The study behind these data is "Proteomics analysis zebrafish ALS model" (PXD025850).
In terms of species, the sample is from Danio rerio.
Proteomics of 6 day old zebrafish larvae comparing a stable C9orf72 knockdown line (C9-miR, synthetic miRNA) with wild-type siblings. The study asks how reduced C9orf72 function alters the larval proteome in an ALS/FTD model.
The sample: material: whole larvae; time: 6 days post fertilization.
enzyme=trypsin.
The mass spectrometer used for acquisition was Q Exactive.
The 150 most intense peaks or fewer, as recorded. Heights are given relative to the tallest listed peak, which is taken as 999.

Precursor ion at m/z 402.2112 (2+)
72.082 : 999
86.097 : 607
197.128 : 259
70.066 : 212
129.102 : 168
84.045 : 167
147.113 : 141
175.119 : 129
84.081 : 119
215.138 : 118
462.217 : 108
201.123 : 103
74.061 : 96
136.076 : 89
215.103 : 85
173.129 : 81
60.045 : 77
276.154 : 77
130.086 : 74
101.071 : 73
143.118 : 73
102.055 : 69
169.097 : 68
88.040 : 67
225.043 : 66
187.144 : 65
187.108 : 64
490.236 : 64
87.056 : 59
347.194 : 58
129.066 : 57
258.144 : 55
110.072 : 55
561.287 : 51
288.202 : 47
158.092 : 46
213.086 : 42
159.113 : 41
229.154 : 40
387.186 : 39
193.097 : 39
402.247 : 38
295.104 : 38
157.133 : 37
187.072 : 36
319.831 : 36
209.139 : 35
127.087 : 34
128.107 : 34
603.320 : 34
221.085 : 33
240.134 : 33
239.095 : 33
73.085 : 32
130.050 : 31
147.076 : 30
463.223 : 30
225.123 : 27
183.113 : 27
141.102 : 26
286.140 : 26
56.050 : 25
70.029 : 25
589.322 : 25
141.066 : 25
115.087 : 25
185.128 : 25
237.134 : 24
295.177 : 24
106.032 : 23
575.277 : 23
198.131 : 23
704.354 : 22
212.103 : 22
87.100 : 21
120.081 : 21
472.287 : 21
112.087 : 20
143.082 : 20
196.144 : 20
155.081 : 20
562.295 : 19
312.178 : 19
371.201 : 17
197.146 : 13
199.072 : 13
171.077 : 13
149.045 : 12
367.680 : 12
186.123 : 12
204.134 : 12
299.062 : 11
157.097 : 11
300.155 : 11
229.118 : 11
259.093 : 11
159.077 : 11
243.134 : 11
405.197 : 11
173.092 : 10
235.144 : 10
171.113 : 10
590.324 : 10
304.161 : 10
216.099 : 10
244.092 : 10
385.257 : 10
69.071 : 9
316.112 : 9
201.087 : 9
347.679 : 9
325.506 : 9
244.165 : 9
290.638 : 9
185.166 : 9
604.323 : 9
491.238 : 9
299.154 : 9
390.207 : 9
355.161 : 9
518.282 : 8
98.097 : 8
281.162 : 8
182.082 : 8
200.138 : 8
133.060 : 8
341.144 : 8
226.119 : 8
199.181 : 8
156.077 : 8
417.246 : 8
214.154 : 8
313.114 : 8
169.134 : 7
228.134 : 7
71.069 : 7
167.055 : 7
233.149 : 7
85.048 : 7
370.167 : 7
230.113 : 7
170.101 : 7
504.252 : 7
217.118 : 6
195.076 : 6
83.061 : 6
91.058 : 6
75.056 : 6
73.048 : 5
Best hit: VDAIEEK (high)
Mods: none; Chemical formula: C34H58N8O14; Theoretical neutral mass: 802.4072 Da; Cleavages seen: 6 of 6; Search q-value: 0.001; Neutral mass: 802.408 Da; Stretches of unproven order: none
Annotation: imm(V) (72.082), imm(V) M+1 (73.085), imm(E-H2O) (84.045), imm(K-NH3) (84.081), imm(E-H2O) M+1 (85.048), imm(L/I) (86.097), imm(L/I) M+1 (87.100), imm(D) (88.040), imm(E) (102.055), y(1)-H2O+ (129.102), y(1)-NH3+ (130.086), y(1)+ (147.113), a(2)+ (187.108), b(2)+ (215.103), a(3)+ (258.144), y(2)+ (276.154), b(3)+ (286.140), int(DAI) (300.155), y(3)-H2O+ (387.186), y(3)+ (405.197), y(4)+ (518.282), y(5)+ (589.322), y(5)+ M+1 (590.324), y(6)+ (704.354)